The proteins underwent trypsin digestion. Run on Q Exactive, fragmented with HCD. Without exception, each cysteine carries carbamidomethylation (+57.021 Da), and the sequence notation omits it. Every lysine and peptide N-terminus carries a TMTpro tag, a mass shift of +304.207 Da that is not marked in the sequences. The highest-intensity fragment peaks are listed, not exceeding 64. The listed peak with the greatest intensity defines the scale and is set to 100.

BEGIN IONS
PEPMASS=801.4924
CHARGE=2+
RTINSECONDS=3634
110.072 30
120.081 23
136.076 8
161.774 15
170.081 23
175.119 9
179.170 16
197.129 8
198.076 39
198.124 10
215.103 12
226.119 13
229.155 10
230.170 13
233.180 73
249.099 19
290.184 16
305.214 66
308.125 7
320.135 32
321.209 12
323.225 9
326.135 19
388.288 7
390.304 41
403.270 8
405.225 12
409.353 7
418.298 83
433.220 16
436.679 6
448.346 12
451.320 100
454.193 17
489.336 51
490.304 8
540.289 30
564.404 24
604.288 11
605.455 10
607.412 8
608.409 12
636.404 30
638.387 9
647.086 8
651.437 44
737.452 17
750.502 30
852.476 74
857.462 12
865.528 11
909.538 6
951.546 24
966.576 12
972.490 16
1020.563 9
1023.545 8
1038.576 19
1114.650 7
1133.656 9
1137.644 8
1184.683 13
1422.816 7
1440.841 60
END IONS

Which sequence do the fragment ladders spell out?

Taking the precursor at m/z 801.4924 with its charge of 2+, we get a neutral mass of 1600.970 Da.

y-ion ladder, read starting at the C-terminus, from H2O plus a proton (19.018):
y1 451.320: +432.302 = K(+304.21)
y2 564.404: +113.084 = L/I
y3 651.437: +87.033 = S
y4 750.502: +99.065 = V
y5 865.528: +115.026 = D
y6 966.576: +101.048 = T
y8 1184.683: +218.107 = maybe A + F; order not shown
Taking the last y ion from MH+ leaves 417.29 = L/I with the terminal +304.21

From the N-terminus, the b series, with one proton (1.007) as its origin:
b1 418.298: +417.291 = L/I with the terminal +304.21
b2 489.336: +71.038 = A
b3 636.404: +147.068 = F
b4 737.452: +101.048 = T
b5 852.476: +115.024 = D
b6 951.546: +99.070 = V
b7 1038.576: +87.030 = S
Last b ion to whole peptide (MH+, less water): 545.39 = maybe K(+304.21) + L/I; order not shown

LAFTDVSIK matches; calculated mass 1600.969 Da. The mass differences alone cannot distinguish L from I.

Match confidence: very strong, 99%
Peak labels: 451.320 -> y1 +K, 564.404 -> y2 +I, 651.437 -> y3 +S, 750.502 -> y4 +V, 865.528 -> y5 +D, 966.576 -> y6 +T, 1184.683 -> y8 +AF, 418.298 -> b1 +L, 489.336 -> b2 +A, 636.404 -> b3 +F, 737.452 -> b4 +T, 852.476 -> b5 +D, 951.546 -> b6 +V, 1038.576 -> b7 +S, 1020.563 -> b7-H2O, 1133.656 -> b8-H2O, 390.304 -> a1, 608.409 -> a3, 215.103 -> int. DV, 120.081 -> immonium F, 305.214 -> intact tag